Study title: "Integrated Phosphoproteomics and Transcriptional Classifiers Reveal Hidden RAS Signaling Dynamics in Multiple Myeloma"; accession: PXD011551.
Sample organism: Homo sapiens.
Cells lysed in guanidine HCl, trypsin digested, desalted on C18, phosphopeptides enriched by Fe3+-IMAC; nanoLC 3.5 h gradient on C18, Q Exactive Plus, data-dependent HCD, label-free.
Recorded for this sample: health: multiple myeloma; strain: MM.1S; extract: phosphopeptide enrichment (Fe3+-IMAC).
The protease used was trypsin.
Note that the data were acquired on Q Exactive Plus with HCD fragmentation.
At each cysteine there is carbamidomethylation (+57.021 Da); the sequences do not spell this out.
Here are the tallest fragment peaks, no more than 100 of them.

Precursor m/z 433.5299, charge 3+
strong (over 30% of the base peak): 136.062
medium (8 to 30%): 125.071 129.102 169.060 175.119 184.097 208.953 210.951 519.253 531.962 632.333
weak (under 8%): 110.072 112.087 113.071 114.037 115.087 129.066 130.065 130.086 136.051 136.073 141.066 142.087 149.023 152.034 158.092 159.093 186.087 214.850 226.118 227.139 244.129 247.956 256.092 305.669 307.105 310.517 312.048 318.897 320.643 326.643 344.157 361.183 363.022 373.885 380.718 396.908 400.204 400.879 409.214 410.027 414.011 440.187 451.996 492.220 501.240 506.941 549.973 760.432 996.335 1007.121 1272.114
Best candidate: GQS[Phospho]ADKLGTGER
Match probability: 99%
Modified residues: phosphorylation on S3
Chemical formula: C48H84N17O23P
Backbone bonds with an ion: 6 of 11
From protein: Microtubule-associated serine/threonine-protein kinase 3 (MAST3, O60307)
Position in protein: 1221-1232
Protein's organism: Homo sapiens
Precursor neutral mass: 1297.568 Da
Annotated peaks: 175.119: y1 | 361.183: y3 | 519.253: y5 | 632.333: y6 | 760.432: y7 | 380.718: y7^2+ | 186.087: b2 | 344.157: y3-17 | 501.240: y5-18 | 169.060: b2-17 | 158.092: a2 | 112.087: R-17 immonium